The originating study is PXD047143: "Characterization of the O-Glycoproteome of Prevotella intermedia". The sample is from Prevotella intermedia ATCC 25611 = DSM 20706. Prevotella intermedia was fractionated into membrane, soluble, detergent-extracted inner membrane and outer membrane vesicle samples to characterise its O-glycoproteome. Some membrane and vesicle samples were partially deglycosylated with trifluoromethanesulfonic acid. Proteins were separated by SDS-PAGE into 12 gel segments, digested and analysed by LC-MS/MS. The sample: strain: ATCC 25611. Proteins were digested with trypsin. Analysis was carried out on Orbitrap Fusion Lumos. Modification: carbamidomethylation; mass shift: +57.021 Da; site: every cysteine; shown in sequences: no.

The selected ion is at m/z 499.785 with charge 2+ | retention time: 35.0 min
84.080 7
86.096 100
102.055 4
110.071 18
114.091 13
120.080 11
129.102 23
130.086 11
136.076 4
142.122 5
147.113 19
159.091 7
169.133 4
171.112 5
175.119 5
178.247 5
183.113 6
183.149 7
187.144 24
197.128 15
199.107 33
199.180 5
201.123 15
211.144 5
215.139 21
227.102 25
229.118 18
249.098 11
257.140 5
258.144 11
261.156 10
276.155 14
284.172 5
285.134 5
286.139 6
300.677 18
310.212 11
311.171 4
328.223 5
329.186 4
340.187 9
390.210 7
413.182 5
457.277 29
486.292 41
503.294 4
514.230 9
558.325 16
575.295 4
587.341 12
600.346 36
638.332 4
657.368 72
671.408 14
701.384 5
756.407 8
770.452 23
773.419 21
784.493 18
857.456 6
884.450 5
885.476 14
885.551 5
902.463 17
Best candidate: LDIGPIQSR (prob. 0.99)
PTMs: none; Monoisotopic mass: 997.5556 Da; Matched intensity: 35%; Source protein: Uncharacterized protein (CUB97_05670, A0A2M8M971); Observed mass: 997.555 Da; Residues whose order the peaks leave open: Q7-S8
Assigned peaks: [(86.10, "Imm-L/I"), (175.12, "y1+"), (201.12, "a2+"), (229.12, "b2+"), (286.14, "DIG internal"), (300.68, "y5++"), (329.19, "y6++"), (390.21, "y3+"), (503.29, "y4+"), (600.35, "y5+"), (657.37, "y6+"), (770.45, "y7+"), (885.48, "y8+")]
Apparently also in the isolation window: ITLLTPVNK/2 at m/z 499.82, with y1+ 147.11, b2+ 215.14, y2+ 261.16, b3+ 328.22, y4+ 457.28, y5+ 558.33, y6+ 671.41, y7+ 784.49